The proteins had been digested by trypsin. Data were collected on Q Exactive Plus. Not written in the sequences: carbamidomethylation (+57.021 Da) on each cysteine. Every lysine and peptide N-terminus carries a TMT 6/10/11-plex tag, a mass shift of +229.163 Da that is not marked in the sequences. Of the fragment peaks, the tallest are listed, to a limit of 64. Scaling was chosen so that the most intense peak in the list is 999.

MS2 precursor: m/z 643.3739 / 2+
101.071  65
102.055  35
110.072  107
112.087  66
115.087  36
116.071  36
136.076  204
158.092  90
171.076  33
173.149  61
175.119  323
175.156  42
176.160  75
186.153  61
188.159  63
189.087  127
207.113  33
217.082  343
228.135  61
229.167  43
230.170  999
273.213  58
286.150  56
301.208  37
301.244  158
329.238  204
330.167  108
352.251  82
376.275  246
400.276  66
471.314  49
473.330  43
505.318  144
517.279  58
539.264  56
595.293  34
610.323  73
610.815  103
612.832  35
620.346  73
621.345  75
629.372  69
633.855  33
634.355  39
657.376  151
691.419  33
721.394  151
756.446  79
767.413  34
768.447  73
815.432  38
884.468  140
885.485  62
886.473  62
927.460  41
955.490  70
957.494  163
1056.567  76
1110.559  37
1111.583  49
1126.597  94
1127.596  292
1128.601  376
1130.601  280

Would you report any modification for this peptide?
No modifications to list.

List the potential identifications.
VAAGEVQVQR
Estimated confidence: confident, 99%

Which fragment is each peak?
cleaved tag at 230.170 | y1 at 175.119 | b1 at 329.238 | a1 at 301.244 | b5 at 657.376 | y1-NH3 at 158.092 | b6 at 756.446 | y5 at 629.372 | imm(R-NH3) at 112.087 | b2 at 400.276 | imm(Q) at 101.071 | y8 at 886.473 | y2-NH3 at 286.150 | b3 at 471.314 | y7 at 815.432 | imm(E) at 102.055

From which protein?
Immunoglobulin superfamily member 8 (IGSF8, A0A8P0PAG0), residues 386 to 395.